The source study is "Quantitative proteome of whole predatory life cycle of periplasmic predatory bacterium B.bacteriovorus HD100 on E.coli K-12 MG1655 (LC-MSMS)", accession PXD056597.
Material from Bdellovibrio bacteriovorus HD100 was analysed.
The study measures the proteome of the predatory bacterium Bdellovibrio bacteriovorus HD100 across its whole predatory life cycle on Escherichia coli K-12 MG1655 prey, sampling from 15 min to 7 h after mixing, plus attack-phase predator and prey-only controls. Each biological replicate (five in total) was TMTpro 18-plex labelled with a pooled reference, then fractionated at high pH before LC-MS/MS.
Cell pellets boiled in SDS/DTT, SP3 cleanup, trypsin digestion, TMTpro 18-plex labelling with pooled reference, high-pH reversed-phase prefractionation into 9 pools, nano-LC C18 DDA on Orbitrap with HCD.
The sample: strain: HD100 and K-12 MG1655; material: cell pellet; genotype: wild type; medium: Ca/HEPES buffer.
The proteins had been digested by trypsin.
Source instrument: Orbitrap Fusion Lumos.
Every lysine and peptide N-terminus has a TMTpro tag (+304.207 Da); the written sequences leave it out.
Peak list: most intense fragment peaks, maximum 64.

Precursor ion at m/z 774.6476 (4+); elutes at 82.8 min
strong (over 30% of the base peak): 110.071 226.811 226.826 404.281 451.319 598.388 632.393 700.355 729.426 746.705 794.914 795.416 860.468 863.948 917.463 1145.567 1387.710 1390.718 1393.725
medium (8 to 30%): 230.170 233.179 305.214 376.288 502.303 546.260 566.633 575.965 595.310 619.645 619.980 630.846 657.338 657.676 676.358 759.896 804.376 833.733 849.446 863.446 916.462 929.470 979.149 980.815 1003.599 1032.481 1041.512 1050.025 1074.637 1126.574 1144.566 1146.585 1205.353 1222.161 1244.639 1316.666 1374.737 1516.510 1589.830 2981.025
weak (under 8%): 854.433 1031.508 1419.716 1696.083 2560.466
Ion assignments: 451.319 [y1], 598.388 [y2], 729.426 [y3], 860.468 [y4], 1126.574 [y6], 404.281 [b1], 595.310 [b9(2+)], 794.914 [b14(2+)], 863.446 [b15(2+)], 575.965 [b15(3+)], 619.645 [b16(3+)], 657.338 [b17(3+)], 1050.025 [b18(2+)], 700.355 [b18(3+)], 854.433 [b15-18(2+)], 1041.512 [b18-17(2+)], 376.288 [a1], 110.071 [immonium H], 305.214 [tag ion], 619.980 [b16(3+) M+1], 795.416 [b14(2+) M+1], 863.948 [b15(2+) M+1]
Top candidate: VGSRDESPGVTGAAHMLEHMMFK
Confidence in the match: almost certain, 99%
Formula: C121[13C]14H217N33[15N]4O39S3; Precursor error: -1.1 ppm; Matched intensity: 40%; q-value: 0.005; Protein: Protease (Bd1077, Q6MNZ5); Position in protein: 82-104; Organism: Bdellovibrio bacteriovorus; Order not fixed by the main ion series: G2-G9, V10-A14
Probable co-eluting peptide: VIDIWAAANDR (2+), giving 546.260 [y5], 632.393 [b3], 916.462 [y8], 1144.566 [y10]